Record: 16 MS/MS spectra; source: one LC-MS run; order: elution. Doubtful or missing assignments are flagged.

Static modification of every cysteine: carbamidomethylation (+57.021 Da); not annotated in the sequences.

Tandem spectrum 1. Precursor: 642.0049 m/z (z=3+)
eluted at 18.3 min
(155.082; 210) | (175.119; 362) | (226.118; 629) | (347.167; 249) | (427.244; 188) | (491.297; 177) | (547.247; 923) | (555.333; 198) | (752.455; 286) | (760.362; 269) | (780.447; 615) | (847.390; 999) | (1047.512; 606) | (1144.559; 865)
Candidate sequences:
* RGVNKPGAPSLSNVAEGDR (prob. 0.99)
What each peak is: 175.119: y1, 347.167: y3, 547.247: y5, 760.362: y7, 847.390: y8, 1047.512: y10, 1144.559: y11, 427.244: b4, 555.333: b5, 780.447: b8, 752.455: a8, 155.082: PG internal, 226.118: PGA internal

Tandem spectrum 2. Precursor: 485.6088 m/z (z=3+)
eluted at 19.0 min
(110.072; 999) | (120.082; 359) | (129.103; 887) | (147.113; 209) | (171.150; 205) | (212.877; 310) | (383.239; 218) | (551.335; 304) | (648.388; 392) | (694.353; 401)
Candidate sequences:
* HLVEASGLPPAHVK (prob. 0.90)
What each peak is: 147.113: y1, 383.239: y3, 551.335: y5, 648.388: y6, 694.353: b7, 129.103: y1-H2O, 110.072: Imm-H

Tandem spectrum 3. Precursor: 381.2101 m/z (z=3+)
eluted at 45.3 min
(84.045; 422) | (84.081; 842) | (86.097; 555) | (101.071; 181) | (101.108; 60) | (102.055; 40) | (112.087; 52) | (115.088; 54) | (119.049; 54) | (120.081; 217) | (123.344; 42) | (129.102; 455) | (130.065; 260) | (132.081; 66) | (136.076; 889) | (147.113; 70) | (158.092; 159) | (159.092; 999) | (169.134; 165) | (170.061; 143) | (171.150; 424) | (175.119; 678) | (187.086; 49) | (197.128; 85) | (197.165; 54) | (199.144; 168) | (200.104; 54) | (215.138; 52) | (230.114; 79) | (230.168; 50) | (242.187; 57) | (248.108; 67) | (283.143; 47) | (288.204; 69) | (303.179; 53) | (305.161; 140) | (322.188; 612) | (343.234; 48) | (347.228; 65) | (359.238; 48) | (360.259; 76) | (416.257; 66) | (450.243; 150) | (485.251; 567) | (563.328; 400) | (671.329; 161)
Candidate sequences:
* KLTQWYFR (prob. 0.99)
What each peak is: 175.119: y1, 322.188: y2, 485.251: y3, 671.329: y4, 242.187: b2, 343.234: b3, 158.092: y1-NH3, 305.161: y2-NH3, 101.108: a1, 197.128: LT-H2O internal, 215.138: LT internal, 230.114: TQ internal, 84.045: Imm-Q-NH3, 84.081: Imm-K-NH3, 86.097: Imm-L/I, 101.071: Imm-Q, 112.087: Imm-R-NH3, 120.081: Imm-F, 136.076: Imm-Y, 159.092: Imm-W

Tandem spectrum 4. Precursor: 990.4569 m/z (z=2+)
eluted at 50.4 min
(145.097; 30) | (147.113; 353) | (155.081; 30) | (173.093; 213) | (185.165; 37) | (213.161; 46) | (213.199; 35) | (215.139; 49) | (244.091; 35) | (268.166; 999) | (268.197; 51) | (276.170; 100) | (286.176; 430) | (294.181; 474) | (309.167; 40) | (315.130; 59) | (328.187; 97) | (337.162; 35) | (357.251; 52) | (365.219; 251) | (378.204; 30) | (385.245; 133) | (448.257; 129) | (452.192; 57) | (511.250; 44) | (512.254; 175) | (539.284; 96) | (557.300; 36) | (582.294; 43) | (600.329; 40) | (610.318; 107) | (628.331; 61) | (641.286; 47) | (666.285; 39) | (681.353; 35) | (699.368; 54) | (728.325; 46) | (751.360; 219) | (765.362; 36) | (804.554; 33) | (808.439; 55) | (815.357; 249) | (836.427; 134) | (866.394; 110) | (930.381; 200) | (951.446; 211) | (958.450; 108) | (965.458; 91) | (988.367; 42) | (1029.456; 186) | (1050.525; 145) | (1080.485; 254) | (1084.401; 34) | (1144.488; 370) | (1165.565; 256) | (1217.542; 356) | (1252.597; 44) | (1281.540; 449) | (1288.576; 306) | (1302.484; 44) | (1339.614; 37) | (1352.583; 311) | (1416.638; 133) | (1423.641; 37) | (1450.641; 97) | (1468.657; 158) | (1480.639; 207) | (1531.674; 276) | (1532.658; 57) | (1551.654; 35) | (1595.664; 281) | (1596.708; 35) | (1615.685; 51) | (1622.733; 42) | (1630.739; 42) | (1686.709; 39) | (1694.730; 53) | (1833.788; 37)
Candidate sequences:
* ATIVDGAAHDVDSSEM(+15.99)AFK (prob. 0.99)
What each peak is: 147.113: y1, 294.181: y2, 365.219: y3, 512.254: y4, 728.325: y6, 815.357: y7, 930.381: y8, 1029.456: y9, 1144.488: y10, 1281.540: y11, 1352.583: y12, 1480.639: y14, 1595.664: y15, 1694.730: y16, 173.093: b2, 286.176: b3, 385.245: b4, 557.300: b6, 628.331: b7, 699.368: b8, 836.427: b9, 951.446: b10, 1050.525: b11, 1165.565: b12, 1252.597: b13, 1339.614: b14, 1468.657: b15, 1615.685: b16, 1686.709: b17, 1833.788: b18, 276.170: y2-H2O, 448.257: y4-CH4SO, 751.360: y7-CH4SO, 866.394: y8-CH4SO, 965.458: y9-CH4SO, 1080.485: y10-CH4SO, 1217.542: y11-CH4SO, 1288.576: y12-CH4SO, 1416.638: y14-CH4SO, 1531.674: y15-CH4SO, 1630.739: y16-CH4SO, 155.081: b2-H2O, 268.166: b3-H2O, 539.284: b6-H2O, 610.318: b7-H2O, 681.353: b8-H2O, 1450.641: b15-H2O, 1622.733: b17-CH4SO, 145.097: a2, 357.251: a4, 958.450: precursor-CH4SO^2, 185.165: IV-CO internal, 213.161: IV internal, 215.139: TI internal, 244.091: DGA internal, 315.130: DGAA internal, 328.187: IVD internal, 337.162: GAAH internal

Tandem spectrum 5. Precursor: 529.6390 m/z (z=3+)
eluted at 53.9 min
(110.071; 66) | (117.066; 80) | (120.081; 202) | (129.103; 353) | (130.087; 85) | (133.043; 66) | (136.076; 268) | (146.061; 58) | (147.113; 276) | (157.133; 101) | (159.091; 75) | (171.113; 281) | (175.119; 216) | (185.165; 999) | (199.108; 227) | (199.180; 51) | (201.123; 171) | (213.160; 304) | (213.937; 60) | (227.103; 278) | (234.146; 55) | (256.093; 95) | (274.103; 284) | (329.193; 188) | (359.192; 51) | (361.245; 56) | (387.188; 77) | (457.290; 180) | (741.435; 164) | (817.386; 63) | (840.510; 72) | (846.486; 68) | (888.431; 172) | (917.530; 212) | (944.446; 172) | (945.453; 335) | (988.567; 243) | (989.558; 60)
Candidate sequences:
* VIASDIAAEKLDTLK (prob. 0.90)
What each peak is: 147.113: y1, 361.245: y3, 846.486: y7, 917.530: y8, 988.567: y9, 213.160: b2, 129.103: y1-H2O, 130.087: y1-NH3, 185.165: a2, 256.093: ASD-H2O internal, 274.103: ASD internal, 387.188: IASD internal

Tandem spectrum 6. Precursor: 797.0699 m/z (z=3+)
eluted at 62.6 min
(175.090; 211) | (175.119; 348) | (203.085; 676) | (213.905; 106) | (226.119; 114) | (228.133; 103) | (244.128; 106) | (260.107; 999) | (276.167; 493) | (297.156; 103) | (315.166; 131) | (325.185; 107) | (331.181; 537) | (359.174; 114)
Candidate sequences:
* MAGVSPGAVSFALNGRPGVSEETR (prob. 0.60)
* another sequence or form (prob. 0.40)
What each peak is: 175.119: y1, 276.167: y2, 203.085: b2, 260.107: b3, 359.174: b4, 175.090: a2, 331.181: a4, 226.119: PGA internal, 228.133: LN internal, 244.128: GVS internal, 315.166: AGVS internal, 325.185: PGAV internal

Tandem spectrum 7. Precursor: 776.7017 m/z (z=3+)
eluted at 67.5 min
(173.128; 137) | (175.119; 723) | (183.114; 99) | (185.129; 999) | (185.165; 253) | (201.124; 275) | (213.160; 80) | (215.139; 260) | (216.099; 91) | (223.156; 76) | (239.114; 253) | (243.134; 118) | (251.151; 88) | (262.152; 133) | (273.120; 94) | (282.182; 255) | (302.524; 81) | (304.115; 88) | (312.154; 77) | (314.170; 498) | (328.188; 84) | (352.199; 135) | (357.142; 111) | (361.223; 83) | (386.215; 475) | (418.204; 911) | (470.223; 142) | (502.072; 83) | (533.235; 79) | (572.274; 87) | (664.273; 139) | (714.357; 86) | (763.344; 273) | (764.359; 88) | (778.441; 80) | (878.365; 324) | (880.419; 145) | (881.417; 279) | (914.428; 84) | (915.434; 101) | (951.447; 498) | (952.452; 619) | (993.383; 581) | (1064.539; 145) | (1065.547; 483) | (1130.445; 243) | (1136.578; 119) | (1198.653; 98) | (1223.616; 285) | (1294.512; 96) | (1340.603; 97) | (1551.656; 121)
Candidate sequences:
* ALEITHLGSLYHDDVMDGADR (prob. 0.99)
What each peak is: 175.119: y1, 418.204: y4, 533.235: y5, 664.273: y6, 763.344: y7, 878.365: y8, 993.383: y9, 1130.445: y10, 185.129: b2, 314.170: b3, 778.441: b7, 1198.653: b11, 273.120: y2-NH3, 173.128: SL-CO internal, 183.114: SL-H2O internal, 201.124: SL internal, 215.139: IT internal, 223.156: HL-CO internal, 239.114: TH internal, 243.134: LE internal, 251.151: HL internal, 352.199: ITH internal

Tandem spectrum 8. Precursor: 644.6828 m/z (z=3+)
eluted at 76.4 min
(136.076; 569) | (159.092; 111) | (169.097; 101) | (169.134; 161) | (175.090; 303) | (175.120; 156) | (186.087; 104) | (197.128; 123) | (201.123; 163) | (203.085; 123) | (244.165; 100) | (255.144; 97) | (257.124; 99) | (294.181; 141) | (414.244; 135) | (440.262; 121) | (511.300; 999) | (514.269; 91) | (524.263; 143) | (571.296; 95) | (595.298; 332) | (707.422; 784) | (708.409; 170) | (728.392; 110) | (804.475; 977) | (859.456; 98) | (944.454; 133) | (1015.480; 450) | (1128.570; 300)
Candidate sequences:
* AMFAPFHAAALPPVPAAPR (prob. 0.90)
What each peak is: 175.120: y1, 414.244: y4, 511.300: y5, 707.422: y7, 804.475: y8, 203.085: b2, 944.454: b9, 1015.480: b10, 1128.570: b11, 255.144: y2-NH3, 175.090: a2, 169.097: AP internal, 169.134: PV-CO internal, 197.128: PV internal, 294.181: PPV internal, 524.263: PFHAA internal, 595.298: PFHAAA internal

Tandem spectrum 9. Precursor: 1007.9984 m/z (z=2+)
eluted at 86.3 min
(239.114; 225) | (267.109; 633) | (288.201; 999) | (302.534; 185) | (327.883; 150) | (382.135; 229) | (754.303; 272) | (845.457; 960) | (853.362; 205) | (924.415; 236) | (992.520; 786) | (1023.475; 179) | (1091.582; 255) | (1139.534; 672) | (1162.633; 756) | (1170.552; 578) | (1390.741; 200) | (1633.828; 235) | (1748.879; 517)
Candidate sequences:
* HEDGSVEVAVFPPFTDIR (prob. 0.99)
What each peak is: 288.201: y2, 845.457: y7, 992.520: y8, 1091.582: y9, 1162.633: y10, 1390.741: y12, 1633.828: y15, 1748.879: y16, 267.109: b2, 382.135: b3, 754.303: b7, 853.362: b8, 924.415: b9, 1023.475: b10, 1170.552: b11, 239.114: a2

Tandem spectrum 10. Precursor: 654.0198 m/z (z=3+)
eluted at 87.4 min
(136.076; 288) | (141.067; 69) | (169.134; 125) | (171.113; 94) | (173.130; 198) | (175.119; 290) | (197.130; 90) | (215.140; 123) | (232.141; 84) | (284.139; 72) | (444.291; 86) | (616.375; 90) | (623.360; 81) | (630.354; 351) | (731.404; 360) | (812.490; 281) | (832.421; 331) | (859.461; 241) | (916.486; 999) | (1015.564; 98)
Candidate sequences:
* LEQYAGLGLVGGATGELVGR (prob. 0.90)
What each peak is: 175.119: y1, 232.141: y2, 444.291: y4, 630.354: y6, 731.404: y7, 859.461: y9, 916.486: y10, 1015.564: y11, 832.421: b8, 215.140: a2, 171.113: GL internal, 136.076: Imm-Y

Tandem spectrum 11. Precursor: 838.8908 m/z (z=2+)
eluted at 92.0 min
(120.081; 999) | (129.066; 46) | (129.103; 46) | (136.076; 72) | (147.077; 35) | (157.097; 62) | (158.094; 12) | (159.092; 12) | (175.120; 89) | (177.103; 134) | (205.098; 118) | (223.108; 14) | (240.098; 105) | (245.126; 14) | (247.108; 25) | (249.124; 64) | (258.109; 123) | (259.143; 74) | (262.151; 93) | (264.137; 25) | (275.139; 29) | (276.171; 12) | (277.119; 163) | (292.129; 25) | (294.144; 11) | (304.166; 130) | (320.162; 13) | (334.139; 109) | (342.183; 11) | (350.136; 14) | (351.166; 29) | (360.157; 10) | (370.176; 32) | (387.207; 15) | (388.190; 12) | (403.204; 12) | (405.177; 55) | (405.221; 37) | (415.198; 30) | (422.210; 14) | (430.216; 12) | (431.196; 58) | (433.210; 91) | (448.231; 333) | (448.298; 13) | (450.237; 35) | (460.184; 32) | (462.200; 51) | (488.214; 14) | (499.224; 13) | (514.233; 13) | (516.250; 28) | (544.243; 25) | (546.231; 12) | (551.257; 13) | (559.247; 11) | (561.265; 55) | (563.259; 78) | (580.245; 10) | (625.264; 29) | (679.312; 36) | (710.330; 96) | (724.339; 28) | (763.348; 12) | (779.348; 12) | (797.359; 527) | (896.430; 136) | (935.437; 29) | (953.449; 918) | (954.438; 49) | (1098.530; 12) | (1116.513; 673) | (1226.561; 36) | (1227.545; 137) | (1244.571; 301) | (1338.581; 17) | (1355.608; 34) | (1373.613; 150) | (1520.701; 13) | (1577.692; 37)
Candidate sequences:
* VGFEQYGVSFDWSR (prob. 0.99)
What each peak is: 175.120: y1, 262.151: y2, 448.231: y3, 563.259: y4, 710.330: y5, 797.359: y6, 896.430: y7, 953.449: y8, 1116.513: y9, 1244.571: y10, 1373.613: y11, 1577.692: y13, 157.097: b2, 304.166: b3, 433.210: b4, 561.265: b5, 724.339: b6, 158.094: y1-NH3, 245.126: y2-NH3, 430.216: y3-H2O, 546.231: y4-NH3, 779.348: y6-H2O, 935.437: y8-H2O, 1226.561: y10-H2O, 1227.545: y10-NH3, 1355.608: y11-H2O, 415.198: b4-H2O, 544.243: b5-NH3, 763.348: b7-H2O, 129.103: a2, 276.171: a3, 177.103: GF-CO internal, 205.098: GF internal, 240.098: EQ-H2O internal, 249.124: FE-CO internal, 258.109: EQ internal, 264.137: QY-CO internal, 277.119: FE internal, 292.129: QY internal, 320.162: YGV internal, 334.139: GFE internal, 350.136: SFD internal, 405.177: FEQ internal, 462.200: GFEQ internal, 120.081: Imm-F, 136.076: Imm-Y, 159.092: Imm-W

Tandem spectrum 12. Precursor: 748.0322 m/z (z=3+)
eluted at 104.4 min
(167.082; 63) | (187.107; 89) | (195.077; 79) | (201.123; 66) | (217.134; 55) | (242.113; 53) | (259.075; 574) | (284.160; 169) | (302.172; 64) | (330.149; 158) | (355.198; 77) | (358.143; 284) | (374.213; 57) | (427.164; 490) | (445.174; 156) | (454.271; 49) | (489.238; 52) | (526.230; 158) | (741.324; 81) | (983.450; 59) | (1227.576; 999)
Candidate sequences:
* (-17.03)-QM(+15.99)VSVATSLVPFLEHDDAQR (prob. 0.90)
What each peak is: 374.213: y3, 489.238: y4, 741.324: y6, 983.450: y8, 1227.576: y10, 259.075: b2, 358.143: b3, 445.174: b4, 195.077: b2-CH4SO, 427.164: b4-H2O, 526.230: b5-H2O, 330.149: a3, 187.107: VS internal, 201.123: SL internal, 284.160: TSL-H2O internal, 302.172: TSL internal

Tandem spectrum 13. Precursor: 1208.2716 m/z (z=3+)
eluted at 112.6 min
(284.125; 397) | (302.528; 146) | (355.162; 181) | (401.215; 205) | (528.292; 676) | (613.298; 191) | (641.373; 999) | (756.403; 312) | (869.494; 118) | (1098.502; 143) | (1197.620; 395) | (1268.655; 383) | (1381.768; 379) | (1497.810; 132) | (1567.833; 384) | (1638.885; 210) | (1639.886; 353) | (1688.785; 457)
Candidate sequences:
* APGESQSAEQLVASYSELHAADLANTLLDLPQQR (prob. 0.90)
What each peak is: 528.292: y4, 641.373: y5, 756.403: y6, 869.494: y7, 1381.768: y12, 1567.833: y14, 1638.885: y15, 355.162: b4, 1098.502: b11, 284.125: PGE internal, 1639.886: y15 13C

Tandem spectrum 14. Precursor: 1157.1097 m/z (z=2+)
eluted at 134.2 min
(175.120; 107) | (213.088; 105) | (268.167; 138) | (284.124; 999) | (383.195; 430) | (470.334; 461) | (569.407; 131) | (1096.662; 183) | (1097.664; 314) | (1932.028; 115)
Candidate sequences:
* DPAVWTAFDVDPLTTDVPLLK (prob. 0.90)
What each peak is: 470.334: y4, 569.407: y5, 1096.662: y10, 213.088: b2, 284.124: b3, 383.195: b4, 268.167: PAV internal

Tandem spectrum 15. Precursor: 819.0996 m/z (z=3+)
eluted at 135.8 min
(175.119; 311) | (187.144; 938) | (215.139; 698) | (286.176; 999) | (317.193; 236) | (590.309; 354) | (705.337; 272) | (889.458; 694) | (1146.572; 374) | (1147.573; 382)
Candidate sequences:
* TLALTPAGEVLATAGAEAIDAMAAAR (prob. 0.90)
What each peak is: 175.119: y1, 317.193: y3, 590.309: y6, 705.337: y7, 889.458: y9, 215.139: b2, 286.176: b3, 187.144: a2

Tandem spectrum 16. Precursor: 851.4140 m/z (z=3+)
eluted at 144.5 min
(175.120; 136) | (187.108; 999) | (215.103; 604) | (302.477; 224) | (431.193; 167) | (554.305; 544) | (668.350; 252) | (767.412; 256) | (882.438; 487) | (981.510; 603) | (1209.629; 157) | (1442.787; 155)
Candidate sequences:
* DVFSLDEFTAAFDIVDVNPNPAR (prob. 0.90)
What each peak is: 175.120: y1, 554.305: y5, 668.350: y6, 767.412: y7, 882.438: y8, 981.510: y9, 1209.629: y11, 215.103: b2, 431.193: b4-H2O, 187.108: a2

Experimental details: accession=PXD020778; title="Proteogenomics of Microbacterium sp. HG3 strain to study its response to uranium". The origin of the sample is Microbacterium sp. Experimental condition: strain: HG3. Digestion of the proteins employed trypsin. Instrument of acquisition: Q Exactive HF.